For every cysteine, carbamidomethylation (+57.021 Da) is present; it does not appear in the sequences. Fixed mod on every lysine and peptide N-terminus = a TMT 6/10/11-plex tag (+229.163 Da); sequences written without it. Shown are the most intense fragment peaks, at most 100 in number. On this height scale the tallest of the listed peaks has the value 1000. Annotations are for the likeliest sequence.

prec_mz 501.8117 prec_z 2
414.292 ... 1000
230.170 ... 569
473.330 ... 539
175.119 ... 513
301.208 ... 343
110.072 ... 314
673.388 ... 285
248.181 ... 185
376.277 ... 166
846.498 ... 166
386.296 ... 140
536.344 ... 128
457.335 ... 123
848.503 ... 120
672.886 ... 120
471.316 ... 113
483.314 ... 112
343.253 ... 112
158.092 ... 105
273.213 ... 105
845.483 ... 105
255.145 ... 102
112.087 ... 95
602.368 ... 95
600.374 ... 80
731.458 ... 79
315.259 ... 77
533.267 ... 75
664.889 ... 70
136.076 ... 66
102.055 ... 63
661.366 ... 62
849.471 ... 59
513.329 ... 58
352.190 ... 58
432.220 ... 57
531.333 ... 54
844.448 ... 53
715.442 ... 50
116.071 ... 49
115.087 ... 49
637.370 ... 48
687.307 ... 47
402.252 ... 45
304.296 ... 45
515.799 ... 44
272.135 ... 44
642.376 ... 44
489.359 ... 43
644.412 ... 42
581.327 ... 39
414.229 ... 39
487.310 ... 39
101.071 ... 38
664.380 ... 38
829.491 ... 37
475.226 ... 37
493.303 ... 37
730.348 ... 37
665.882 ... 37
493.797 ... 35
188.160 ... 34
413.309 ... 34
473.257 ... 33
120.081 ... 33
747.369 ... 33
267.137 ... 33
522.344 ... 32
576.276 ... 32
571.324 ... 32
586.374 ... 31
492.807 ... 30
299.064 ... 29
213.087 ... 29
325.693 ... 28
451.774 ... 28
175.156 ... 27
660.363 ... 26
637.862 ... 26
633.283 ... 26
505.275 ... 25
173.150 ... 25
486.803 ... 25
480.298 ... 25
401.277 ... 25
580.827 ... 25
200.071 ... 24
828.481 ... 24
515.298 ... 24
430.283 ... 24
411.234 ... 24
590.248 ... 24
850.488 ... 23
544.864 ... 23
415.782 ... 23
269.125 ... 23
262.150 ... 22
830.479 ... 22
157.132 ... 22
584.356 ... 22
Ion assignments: 112.087: imm R-NH3, 158.092: y1-NH3, 175.119: y1, 230.170: cleaved tag, 255.145: y2-NH3, 315.259: a1, 343.253: b1, 430.283: b2, 492.807: prec-H2O++, 493.303: prec-NH3++, 513.329: b3-H2O, 531.333: b3, 644.412: b4, 660.363: y6, 731.458: b5
Possible peptides:
- LSTISPR - 90%
PTMs: only the fixed ones; Formula: C41[13C]4H80N11[15N]O13; Calculated monoisotopic mass: 1001.6072 Da; Precursor error: +1.6 ppm; Intensity explained: 22%; Cleavages seen: 6 of 6; From protein: MORC family CW-type zinc finger 4 (Morc4, A0ABK0LBQ1); Location: 32-38

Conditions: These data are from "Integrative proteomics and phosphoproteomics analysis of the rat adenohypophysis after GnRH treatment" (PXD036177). The origin of the sample is Rattus norvegicus. Sample details: material: adenohypophysis; multiplexed conditions: negative control and GnRH (gonadorelin) treated. Cleavage enzyme: trypsin. Note that the data were acquired on Q Exactive HF with HCD fragmentation.